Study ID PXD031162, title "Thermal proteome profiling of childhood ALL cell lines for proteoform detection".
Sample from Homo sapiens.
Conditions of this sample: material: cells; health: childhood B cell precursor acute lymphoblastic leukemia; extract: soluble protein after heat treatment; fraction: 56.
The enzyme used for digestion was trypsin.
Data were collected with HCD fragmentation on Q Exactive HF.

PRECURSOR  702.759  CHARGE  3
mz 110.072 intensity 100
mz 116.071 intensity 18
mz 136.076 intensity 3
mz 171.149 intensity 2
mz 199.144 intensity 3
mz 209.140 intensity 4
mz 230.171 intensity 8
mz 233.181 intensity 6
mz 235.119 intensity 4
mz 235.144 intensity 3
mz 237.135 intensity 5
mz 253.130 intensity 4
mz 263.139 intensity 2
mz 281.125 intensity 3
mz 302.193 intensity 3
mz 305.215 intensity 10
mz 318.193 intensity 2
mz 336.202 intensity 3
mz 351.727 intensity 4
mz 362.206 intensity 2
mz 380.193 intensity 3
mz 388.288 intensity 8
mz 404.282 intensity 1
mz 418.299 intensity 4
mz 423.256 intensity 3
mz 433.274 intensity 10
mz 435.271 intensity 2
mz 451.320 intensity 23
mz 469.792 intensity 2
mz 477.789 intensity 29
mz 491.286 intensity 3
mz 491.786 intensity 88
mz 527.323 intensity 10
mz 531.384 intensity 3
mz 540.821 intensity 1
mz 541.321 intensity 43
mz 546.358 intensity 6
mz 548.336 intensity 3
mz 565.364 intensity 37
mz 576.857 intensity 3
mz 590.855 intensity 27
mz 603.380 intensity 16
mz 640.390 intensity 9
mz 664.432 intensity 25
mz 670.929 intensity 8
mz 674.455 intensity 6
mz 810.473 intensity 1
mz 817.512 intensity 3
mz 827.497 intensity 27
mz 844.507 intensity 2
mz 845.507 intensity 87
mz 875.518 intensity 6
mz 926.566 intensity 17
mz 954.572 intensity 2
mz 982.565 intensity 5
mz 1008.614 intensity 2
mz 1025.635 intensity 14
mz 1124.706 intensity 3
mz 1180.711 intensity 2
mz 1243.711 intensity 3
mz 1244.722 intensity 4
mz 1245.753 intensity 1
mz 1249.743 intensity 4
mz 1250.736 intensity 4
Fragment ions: 451.320 = y1 | 565.364 = y2 | 664.432 = y3 | 827.497 = y4 | 926.566 = y5 | 1025.635 = y6 | 1124.706 = y7 | 433.274 = b1 | 546.358 = b2 | 603.380 = b3 | 845.507 = b5 | 982.565 = b6 | 491.786 = b6^2 | 541.321 = b7^2 | 1180.711 = b8 | 590.855 = b8^2 | 640.390 = b9^2 | 548.336 = y2-17 | 810.473 = y4-17 | 1008.614 = y6-17 | 817.512 = a5 | 954.572 = a6 | 171.149 = int(VV-28) | 199.144 = int(VV) | 209.140 = int(HV-28) | 235.144 = int(VY-28) | 237.135 = int(HV) | 253.130 = int(E(+14.02)H-28) | 263.139 = int(VY) | 281.125 = int(E(+14.02)H) | 336.202 = int(HVV) | 362.206 = int(VVY) | 380.193 = int(VE(+14.02)H) | 435.271 = int(HVVV) | 110.072 = immonium H | 136.076 = immonium Y | 305.215 = intact tag
Peptide: (+304.21)-QIGVE(+14.02)HVVVYVNK(+304.21)
Estimated probability: 0.90
PTMs: a TMTpro tag on the N-terminus, methylation on E5 and a TMTpro tag on K13
Theoretical neutral mass: 2105.2494 Da
Explained intensity: 80%
Cleavages seen: 11 of 12
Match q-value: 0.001
From protein: Elongation factor Tu, mitochondrial (TUFM, P49411)
Species: Homo sapiens